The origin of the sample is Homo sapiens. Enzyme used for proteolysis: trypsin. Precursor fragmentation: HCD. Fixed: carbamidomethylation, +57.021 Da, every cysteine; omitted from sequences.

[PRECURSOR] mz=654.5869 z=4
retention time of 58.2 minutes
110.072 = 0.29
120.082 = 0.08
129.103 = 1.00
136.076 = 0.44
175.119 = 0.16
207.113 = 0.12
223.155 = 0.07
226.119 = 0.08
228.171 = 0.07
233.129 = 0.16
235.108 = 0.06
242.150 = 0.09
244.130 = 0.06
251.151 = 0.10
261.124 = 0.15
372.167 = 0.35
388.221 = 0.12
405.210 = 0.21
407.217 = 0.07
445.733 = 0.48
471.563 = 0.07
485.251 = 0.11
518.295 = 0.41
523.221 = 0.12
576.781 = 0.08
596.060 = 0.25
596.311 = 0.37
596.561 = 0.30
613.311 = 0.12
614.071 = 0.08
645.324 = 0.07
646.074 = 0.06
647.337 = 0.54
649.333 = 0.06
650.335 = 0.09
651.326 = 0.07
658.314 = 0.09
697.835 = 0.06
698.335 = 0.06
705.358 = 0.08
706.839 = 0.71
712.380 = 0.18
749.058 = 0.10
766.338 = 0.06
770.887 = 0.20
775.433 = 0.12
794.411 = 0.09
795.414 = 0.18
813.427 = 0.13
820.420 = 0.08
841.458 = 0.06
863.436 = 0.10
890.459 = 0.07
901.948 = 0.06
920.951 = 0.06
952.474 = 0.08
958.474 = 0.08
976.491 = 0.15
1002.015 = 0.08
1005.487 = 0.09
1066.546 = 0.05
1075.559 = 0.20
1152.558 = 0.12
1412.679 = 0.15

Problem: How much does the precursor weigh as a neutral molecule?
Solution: Multiplying (m/z − 1.00728) by 4 gives a neutral mass of 2614.318 Da.

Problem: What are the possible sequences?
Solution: YAHIQVTYVKPYFDDKELTER [secure]

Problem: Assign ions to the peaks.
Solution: 175.119 [y(1)], 405.210 [y(3)], 518.295 [y(4)], 647.337 [y(5)], 775.433 [y(6)], 388.221 [y(6)++], 890.459 [y(7)], 445.733 [y(7)++], 1005.487 [y(8)], 1152.558 [y(9)], 576.781 [y(9)++], 658.314 [y(10)++], 1412.679 [y(11)], 706.839 [y(11)++], 471.563 [y(11)+++], 770.887 [y(12)++], 820.420 [y(13)++], 901.948 [y(14)++], 952.474 [y(15)++], 1002.015 [y(16)++], 794.411 [y(19)+++], 596.060 [y(19)++++], 235.108 [b(2)], 372.167 [b(3)], 485.251 [b(4)], 613.311 [b(5)], 712.380 [b(6)], 813.427 [b(7)], 407.217 [b(7)++], 976.491 [b(8)], 1075.559 [b(9)], 863.436 [b(14)++], 920.951 [b(15)++], 697.835 [y(11)-H2O++], 795.414 [b(7)-H2O], 958.474 [b(8)-H2O], 207.113 [a(2)], 650.335 [prec-NH3++++], 223.155 [int. HI-CO], 228.171 [int. VK], 233.129 [int. PY-CO], 242.150 [int. IQ], 244.130 [int. DK], 251.151 [int. HI], 261.124 [int. PY], 523.221 [int. PYFD], 766.338 [int. PYFDDK], 110.072 [Imm-H], 120.082 [Imm-F], 136.076 [Imm-Y], 596.311 [y(19)++++ 13C], 596.561 [y(19)++++ 13C2], 698.335 [y(11)-H2O++ 13C]